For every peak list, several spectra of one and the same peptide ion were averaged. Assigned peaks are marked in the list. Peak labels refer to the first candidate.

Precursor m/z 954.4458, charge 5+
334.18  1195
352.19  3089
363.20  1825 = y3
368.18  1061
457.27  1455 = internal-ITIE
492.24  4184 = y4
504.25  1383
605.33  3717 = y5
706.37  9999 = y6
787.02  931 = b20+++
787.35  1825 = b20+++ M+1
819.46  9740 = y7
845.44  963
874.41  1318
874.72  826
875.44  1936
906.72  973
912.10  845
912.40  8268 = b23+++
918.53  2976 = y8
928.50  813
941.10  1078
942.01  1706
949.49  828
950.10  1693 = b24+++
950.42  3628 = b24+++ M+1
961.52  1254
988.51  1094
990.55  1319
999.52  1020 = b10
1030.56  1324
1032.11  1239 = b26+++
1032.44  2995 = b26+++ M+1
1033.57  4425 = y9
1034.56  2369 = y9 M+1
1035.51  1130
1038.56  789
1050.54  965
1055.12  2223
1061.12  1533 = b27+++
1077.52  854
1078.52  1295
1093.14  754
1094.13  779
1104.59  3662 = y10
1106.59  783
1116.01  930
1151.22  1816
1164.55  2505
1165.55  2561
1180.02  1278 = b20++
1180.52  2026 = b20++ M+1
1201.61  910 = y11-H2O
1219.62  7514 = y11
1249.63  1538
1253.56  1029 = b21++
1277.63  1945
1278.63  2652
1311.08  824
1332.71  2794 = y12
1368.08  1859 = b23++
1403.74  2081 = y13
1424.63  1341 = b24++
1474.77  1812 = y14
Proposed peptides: {"INAAVAKDDTQIHTHMC[+57.0215]YC[+57.0215]EFNDIMDSIAALDADVITIETSR": 0.90}
Modified residues: carbamidomethylation on C17 and carbamidomethylation on C19 | Elemental formula: C201H319N55O71S4 | Calculated monoisotopic mass: 4767.1925 Da | Matched intensity: 66% | Species: Escherichia coli | Order taken from the database: I1-T10, Q11-E20, N22-D23, M25-D26, T40-R42

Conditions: Species of origin: Escherichia coli. Fragmentation was carried out by HCD.